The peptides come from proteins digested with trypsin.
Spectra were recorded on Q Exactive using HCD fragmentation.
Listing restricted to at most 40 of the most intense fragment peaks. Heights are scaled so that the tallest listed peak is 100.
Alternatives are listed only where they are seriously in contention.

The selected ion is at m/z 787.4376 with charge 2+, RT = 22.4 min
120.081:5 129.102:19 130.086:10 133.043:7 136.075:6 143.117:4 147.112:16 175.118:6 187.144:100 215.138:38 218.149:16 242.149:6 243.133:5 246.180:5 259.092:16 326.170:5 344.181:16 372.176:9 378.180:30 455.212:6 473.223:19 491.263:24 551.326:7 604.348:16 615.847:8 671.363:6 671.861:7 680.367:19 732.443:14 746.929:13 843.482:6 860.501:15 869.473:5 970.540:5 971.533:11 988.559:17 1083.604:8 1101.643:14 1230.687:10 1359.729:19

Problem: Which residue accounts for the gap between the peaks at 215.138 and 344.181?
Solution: The two peaks differ by 129.043; this matches glutamate (E), residue mass 129.043.

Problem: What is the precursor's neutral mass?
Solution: 1572.861 Da [(m/z − 1.00728) × 2].

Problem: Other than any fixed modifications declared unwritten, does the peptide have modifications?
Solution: Yes, modified as follows: carbamidomethylation on C11.

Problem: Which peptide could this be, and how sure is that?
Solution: TIEELQQKILC(+57.02)AK
Estimated probability: 0.99

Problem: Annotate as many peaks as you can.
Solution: {"y1-H2O": 129.102, "y1-NH3": 130.086, "Imm-C(cam)": 133.043, "y1": 147.112, "a2": 187.144, "b2": 215.138, "y2": 218.149, "int(LQ)": 242.149, "int(IE)": 243.133, "int(EE)": 259.092, "b3-H2O": 326.170, "b3": 344.181, "int(IEE)": 372.176, "y3": 378.180, "b4-H2O": 455.212, "b4": 473.223, "y4": 491.263, "y9++": 551.326, "y5": 604.348, "y10++": 615.847, "y11-H2O++": 671.363, "y11-NH3++": 671.861, "y11++": 680.367, "y6": 732.443, "y7-NH3": 843.482, "y7": 860.501, "y8-NH3": 971.533, "y8": 988.559, "b9": 1083.604, "y9": 1101.643, "y10": 1230.687, "y11": 1359.729}

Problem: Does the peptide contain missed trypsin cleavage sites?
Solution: Total missed: 1 (after K8).

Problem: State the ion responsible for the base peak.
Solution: Identity of m/z 187.144: a2 - the first 2 residues (TI), charge 1+, minus CO.